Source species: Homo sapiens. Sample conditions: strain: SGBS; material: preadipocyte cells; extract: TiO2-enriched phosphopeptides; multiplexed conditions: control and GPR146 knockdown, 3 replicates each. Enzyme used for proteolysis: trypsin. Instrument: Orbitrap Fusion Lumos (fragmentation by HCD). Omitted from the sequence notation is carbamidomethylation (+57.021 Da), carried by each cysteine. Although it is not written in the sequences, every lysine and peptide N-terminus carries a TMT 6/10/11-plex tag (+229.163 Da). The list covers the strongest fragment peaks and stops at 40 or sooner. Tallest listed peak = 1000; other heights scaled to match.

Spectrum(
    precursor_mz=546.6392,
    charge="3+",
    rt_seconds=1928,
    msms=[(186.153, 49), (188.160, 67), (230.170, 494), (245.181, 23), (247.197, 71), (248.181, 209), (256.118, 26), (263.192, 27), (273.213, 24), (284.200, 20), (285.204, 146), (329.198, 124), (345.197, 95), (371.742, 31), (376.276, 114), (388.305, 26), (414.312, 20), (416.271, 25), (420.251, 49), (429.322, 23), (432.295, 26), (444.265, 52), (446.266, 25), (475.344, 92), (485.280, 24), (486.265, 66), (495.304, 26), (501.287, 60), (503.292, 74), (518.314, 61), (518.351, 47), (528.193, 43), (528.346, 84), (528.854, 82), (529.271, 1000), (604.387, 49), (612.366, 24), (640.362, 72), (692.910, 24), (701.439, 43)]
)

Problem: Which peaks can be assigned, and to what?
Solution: 376.276 = y1 | 475.344 = y2 | 604.387 = y3 | 701.439 = y4 | 345.197 = b1 | 444.265 = b2 | 501.287 = b3 | 329.198 = b4++ | 640.362 = b4-NH3 | 420.251 = b6-H3PO4++ | 416.271 = a2 | 230.170 = tag ion

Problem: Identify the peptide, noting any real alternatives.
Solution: DVGRLS[+79.9663]PEVK (99%)